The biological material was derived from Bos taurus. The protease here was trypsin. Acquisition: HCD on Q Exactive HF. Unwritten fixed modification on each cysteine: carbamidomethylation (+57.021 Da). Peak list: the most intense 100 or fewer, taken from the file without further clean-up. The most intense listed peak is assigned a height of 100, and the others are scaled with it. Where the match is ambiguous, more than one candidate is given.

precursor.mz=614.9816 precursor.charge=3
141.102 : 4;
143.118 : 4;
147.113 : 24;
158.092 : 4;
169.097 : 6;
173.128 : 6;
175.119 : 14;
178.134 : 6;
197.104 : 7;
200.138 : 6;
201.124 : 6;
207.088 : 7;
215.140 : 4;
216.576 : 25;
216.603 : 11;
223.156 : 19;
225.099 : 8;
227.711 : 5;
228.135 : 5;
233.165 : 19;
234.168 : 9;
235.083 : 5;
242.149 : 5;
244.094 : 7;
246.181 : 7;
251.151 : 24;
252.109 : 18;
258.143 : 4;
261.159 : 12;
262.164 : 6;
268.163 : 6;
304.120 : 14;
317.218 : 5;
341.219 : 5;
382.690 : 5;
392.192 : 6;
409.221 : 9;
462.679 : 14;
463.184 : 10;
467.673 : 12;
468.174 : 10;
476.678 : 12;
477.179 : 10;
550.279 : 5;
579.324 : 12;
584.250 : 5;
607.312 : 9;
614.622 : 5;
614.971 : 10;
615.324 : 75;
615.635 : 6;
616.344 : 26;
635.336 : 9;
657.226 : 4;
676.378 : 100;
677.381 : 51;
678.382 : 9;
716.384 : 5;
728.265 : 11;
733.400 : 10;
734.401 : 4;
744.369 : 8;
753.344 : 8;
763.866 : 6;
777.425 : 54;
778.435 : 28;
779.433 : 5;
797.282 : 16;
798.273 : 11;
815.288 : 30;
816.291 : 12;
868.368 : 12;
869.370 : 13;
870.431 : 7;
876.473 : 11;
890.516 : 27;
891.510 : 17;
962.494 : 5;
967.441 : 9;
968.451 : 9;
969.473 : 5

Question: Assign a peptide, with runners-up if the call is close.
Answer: HLNLEHHSNMIAEAVK
Estimated probability: 0.99
Alternative assignments: -

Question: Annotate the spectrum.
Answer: 147.113 y1, 246.181 y2, 317.218 y3, 962.494 y9, 550.279 y10++, 251.151 b2, 607.312 b5, 744.369 b6, 968.451 b8, 763.866 b13++, 223.156 a2, 716.384 a6
Probable co-eluting peptide: HNNCMASHLTPAVYAR [z=3] - 175.119 y1, 252.109 b2, 409.221 y3, 579.324 y5, 657.226 b5, 676.378 y6, 777.425 y7, 815.288 b7